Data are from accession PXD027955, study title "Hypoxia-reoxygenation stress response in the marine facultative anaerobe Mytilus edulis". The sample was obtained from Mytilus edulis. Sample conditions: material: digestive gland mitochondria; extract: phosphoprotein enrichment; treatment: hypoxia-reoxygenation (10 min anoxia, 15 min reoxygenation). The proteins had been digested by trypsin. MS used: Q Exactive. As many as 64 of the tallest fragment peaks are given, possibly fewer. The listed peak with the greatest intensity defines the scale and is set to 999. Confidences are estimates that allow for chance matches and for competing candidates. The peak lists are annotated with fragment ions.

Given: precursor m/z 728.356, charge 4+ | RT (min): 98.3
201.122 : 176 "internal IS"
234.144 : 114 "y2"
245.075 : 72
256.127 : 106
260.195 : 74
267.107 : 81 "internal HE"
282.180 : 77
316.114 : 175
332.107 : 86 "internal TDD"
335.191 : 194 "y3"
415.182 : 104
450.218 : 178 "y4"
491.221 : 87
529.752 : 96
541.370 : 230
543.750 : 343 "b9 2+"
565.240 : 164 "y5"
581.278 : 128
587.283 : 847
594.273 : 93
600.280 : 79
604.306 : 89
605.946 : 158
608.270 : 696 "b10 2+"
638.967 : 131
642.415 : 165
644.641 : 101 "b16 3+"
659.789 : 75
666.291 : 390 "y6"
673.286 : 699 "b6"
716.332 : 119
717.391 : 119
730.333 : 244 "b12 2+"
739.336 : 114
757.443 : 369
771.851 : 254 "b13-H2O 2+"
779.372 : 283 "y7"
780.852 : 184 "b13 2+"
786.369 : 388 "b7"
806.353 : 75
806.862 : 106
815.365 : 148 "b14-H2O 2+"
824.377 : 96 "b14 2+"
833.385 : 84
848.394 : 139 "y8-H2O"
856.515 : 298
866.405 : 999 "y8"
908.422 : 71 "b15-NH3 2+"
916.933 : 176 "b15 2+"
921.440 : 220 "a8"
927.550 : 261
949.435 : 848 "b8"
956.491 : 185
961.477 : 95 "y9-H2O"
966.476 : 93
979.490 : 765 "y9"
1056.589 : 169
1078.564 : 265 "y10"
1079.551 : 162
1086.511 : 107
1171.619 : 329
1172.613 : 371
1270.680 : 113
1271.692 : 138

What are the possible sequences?
1) TREGNDLYHEMITSK(cam)VISLTDDTSK: fairly high, 90%

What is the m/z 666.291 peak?
The ion at m/z 666.291 is y6, corresponding to the last 6 residues (TDDTSK), charge 1+.

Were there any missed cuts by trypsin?
Cleavage did not occur after R2; the total is 1.

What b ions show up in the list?
b6, b7, b8, b9, b10, b12, b13, b14, b15 and b16.